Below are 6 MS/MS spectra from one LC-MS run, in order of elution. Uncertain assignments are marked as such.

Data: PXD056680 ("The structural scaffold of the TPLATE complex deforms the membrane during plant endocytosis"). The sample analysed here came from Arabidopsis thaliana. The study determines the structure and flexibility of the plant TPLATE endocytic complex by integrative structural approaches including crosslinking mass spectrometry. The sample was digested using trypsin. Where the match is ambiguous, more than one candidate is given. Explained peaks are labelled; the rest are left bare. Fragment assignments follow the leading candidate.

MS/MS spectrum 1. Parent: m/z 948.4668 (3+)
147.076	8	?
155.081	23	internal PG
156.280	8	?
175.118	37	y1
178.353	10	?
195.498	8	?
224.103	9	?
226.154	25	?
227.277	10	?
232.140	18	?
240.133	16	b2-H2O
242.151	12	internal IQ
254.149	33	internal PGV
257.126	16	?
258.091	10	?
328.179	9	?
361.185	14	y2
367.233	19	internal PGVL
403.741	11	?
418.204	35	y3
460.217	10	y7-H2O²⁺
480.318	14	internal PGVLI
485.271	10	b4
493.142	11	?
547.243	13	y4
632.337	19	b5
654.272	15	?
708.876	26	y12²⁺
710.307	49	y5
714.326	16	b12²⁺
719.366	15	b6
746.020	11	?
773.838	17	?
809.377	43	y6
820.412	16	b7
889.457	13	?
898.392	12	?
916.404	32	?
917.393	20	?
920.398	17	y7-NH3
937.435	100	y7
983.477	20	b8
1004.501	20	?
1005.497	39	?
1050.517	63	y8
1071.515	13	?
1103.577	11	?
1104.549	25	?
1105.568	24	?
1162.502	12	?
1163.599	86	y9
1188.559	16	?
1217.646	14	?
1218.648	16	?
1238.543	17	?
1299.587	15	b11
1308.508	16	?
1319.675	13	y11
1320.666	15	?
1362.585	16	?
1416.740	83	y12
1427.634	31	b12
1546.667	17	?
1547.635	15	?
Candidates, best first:
1. KEQVFSTYSDNQPGVLIQVYEGE(+57.02)R [likely]
2. KEQVFSTYSDNQPGVLIQVYE(+57.02)GER [long shot]

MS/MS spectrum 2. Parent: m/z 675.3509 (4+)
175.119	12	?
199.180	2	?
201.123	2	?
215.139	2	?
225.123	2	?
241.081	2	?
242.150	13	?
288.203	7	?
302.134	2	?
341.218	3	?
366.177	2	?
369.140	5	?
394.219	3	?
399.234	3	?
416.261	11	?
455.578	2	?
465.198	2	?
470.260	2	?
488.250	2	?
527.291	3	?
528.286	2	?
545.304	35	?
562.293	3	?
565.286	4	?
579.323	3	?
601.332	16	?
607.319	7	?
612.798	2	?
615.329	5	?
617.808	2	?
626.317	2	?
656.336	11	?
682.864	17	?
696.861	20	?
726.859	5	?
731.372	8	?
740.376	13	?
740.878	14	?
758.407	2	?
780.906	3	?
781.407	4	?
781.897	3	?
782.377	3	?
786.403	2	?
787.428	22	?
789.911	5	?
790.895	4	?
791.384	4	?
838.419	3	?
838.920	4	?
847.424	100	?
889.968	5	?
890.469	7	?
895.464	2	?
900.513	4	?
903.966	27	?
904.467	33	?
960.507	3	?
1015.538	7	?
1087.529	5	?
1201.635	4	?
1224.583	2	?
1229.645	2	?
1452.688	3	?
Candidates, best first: no confident match

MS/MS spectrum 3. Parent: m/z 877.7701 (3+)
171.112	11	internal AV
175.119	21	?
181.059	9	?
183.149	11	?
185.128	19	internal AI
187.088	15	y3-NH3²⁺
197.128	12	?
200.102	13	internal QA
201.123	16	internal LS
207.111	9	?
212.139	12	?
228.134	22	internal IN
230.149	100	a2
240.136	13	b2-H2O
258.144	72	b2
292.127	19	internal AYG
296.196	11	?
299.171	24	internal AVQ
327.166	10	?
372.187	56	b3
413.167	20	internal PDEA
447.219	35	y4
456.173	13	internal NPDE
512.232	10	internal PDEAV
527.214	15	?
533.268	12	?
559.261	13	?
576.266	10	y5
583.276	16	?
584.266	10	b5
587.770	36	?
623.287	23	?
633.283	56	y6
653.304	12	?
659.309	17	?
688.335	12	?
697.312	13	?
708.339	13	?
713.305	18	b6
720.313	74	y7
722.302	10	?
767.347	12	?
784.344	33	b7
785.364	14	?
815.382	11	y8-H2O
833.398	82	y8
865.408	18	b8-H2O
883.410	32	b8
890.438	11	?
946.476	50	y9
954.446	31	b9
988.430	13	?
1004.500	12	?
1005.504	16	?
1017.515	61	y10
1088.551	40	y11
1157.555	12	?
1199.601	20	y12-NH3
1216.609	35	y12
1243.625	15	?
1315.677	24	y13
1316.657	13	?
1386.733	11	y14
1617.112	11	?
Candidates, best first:
1. (+57.02)-SINPDEAVAYGAAVQAAILSGEGNEK [toss-up]

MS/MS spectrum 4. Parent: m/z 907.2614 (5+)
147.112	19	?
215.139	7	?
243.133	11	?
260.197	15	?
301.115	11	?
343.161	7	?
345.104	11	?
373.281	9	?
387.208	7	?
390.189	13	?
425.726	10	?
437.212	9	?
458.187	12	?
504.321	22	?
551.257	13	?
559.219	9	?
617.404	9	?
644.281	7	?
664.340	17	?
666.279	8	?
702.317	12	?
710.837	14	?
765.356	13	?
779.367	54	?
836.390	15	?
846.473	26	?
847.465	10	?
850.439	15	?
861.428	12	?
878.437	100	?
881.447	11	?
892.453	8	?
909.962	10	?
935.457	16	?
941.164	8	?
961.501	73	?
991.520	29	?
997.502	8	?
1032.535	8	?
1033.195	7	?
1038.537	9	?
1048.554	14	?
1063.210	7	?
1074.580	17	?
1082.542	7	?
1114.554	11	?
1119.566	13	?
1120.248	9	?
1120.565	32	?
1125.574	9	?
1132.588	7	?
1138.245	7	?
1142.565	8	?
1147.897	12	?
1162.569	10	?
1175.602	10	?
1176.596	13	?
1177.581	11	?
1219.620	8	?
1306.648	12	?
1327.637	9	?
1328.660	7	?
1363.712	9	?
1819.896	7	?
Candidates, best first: unidentified

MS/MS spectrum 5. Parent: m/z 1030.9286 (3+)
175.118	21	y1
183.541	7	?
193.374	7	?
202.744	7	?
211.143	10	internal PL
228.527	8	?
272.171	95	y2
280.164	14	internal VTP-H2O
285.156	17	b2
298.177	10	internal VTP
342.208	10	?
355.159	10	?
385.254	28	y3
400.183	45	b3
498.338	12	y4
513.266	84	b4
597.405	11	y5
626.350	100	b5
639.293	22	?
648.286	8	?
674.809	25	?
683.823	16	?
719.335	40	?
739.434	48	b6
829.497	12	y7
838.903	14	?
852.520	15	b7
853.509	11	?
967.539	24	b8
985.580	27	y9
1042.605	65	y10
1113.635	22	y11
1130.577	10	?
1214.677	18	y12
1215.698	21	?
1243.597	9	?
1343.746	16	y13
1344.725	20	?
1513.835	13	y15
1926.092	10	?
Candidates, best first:
1. (+57.02)-VQDLLLLDVTPLSLGLETAGGVMTVLIPR [toss-up]

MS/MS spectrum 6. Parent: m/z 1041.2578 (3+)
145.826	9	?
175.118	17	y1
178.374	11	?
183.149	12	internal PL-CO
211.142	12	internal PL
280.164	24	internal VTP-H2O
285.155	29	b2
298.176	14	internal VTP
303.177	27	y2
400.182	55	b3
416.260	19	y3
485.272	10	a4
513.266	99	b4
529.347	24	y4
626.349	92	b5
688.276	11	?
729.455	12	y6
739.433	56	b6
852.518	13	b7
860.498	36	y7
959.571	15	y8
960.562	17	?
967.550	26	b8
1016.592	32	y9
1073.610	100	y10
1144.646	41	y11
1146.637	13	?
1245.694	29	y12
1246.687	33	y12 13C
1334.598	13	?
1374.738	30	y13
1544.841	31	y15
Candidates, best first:
1. (+57.02)-VQDLLLLDVTPLSLGLETAGGVMTVLIQR [likely]